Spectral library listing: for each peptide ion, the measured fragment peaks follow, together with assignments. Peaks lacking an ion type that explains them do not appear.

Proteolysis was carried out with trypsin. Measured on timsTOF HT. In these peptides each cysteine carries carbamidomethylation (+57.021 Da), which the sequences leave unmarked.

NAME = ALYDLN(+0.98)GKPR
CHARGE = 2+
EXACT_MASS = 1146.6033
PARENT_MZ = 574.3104
mz:272.170 ab:6 y2
mz:400.720 ab:3 y7^2
mz:457.289 ab:54 y4
mz:463.223 ab:11 b4
mz:473.743 ab:2 y8-17^2
mz:507.210 ab:5 int(YDLN(+0.98))
mz:572.314 ab:53 y5
mz:685.402 ab:40 y6
mz:783.412 ab:3 y7-17
mz:800.423 ab:71 y7
mz:945.489 ab:4 y8-18
mz:963.490 ab:100 y8
mz:1076.574 ab:16 y9
//
Confidence: high, 99%